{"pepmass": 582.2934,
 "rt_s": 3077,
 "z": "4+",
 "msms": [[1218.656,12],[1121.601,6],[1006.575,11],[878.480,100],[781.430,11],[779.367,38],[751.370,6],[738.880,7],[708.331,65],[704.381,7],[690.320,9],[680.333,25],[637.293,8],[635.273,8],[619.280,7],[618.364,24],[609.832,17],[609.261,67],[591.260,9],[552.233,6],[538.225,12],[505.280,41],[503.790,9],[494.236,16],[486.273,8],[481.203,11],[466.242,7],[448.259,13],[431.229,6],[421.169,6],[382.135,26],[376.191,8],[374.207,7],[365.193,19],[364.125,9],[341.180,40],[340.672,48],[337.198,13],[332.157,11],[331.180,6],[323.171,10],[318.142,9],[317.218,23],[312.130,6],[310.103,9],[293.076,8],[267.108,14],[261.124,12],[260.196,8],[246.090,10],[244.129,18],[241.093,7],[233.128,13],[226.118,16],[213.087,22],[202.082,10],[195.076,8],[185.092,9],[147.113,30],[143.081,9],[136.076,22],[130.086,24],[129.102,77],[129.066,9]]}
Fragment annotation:
| m/z | ion |
|---|---|
| 147.113 | y1 +K |
| 260.196 | y2 +L |
| 317.218 | y3 +G |
| 448.259 | y4 +M |
| 505.280 | y5 +G |
| 618.364 | y6 +L |
| 781.430 | y7 +Y |
| 878.480 | y8 +P |
| 1006.575 | y9 +K |
| 503.790 | y9²⁺ |
| 1121.601 | y10 +D |
| 1218.656 | y11 +P |
| 609.832 | y11²⁺ |
| 738.880 | y14²⁺ +GSN |
| 129.066 | b2 +AG |
| 365.193 | b4 +VH |
| 494.236 | b5 +E |
| 609.261 | b6 +D |
| 708.331 | b7 +V |
| 779.367 | b8 +A |
| 129.102 | y1-H2O |
| 130.086 | y1-NH3 |
| 431.229 | y4-NH3 |
| 690.320 | b7-H2O |
| 337.198 | a4 |
| 466.242 | a5 |
| 680.333 | a7 |
| 751.370 | a8 |
| 143.081 | internal AA |
| 185.092 | internal PD-CO |
| 202.082 | internal SN |
| 213.087 | internal PD |
| 233.128 | internal PY-CO |
| 244.129 | internal DK |
| 246.090 | internal GMG |
| 261.124 | internal PY |
| 267.108 | internal HE |
| 341.180 | internal PDK |
| 364.125 | internal HED-H2O |
| 374.207 | internal PYL |
| 382.135 | internal HED |
| 481.203 | internal VHED |
| 136.076 | Imm-Y |
Top candidate: AGVHEDVAAGSNPDKPYLGMGLK
Chance of being right: 0.99
Elemental formula: C101H160N28O33S | Cleavages seen: 18 of 22 | Source protein: Major outer sheath protein (TDE_0405, F7IWF6) | Residues: 309-331 | Species: Treponema denticola | Order taken from the database: A1-G2, V3-H4, G10-N12

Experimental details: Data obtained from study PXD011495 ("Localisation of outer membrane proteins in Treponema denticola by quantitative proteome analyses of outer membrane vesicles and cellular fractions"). The sample analysed here came from Treponema denticola ATCC 35405. Sample details: strain: ATCC 35405. Protein cleavage by trypsin. Spectra from Q Exactive.